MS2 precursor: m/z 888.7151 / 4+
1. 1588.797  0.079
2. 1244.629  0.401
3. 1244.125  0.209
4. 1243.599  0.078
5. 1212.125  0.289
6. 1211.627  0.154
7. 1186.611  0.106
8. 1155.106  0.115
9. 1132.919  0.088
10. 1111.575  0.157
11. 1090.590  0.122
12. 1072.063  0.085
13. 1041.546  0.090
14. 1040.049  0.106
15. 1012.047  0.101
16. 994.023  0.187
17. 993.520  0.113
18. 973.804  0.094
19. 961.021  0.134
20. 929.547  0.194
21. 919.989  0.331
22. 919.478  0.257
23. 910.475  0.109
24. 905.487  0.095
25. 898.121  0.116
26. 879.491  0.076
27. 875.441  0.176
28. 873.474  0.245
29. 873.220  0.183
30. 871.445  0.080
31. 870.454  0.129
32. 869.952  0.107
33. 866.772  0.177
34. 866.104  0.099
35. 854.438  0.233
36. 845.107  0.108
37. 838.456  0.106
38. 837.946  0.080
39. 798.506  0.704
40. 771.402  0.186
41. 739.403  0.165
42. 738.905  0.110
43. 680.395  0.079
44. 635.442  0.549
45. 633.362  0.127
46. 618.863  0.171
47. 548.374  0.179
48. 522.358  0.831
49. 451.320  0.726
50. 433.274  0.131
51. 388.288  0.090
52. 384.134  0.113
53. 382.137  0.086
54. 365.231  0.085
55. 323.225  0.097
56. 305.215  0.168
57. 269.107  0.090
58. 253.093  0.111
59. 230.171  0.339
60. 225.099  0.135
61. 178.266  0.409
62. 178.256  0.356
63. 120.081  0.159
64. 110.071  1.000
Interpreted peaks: {"immonium H": 110.071, "y2": 522.358, "y1": 451.320, "y4": 798.506, "y3": 635.442, "b13(2+)": 919.478, "y5": 929.547, "tag ion": 305.215, "immonium F": 120.081, "b1": 433.274, "b12(2+) iso1": 870.454, "internal-DHM": 384.134, "b13-H2O(2+)": 910.475, "b12(2+)": 869.952, "internal-EDH": 382.137, "b16(2+)": 1072.063}
Hits:
  [TMTpro]-QVQRPGFFM[Oxidation]EPTVFTGVEDHMYLAK[TMTpro] - 90%
Elemental formula: C150[13C]14H249N35[15N]4O44S2
Precursor error: +2.1 ppm
Source protein: Mitochondrial 10-formyltetrahydrofolate dehydrogenase (Aldh1l2, Q8K009)
Protein's organism: Mus musculus
Neutral mass: 3550.831 Da
Residues the ladder does not order: V2-T12, F14-G16, V17-H20

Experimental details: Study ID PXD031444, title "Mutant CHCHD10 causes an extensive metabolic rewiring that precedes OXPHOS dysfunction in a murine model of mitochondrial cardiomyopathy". Organism(s): Mus musculus. Sample details: material: heart. Digested with trypsin. The instrument was Orbitrap Fusion Lumos, and the fragmentation method was HCD.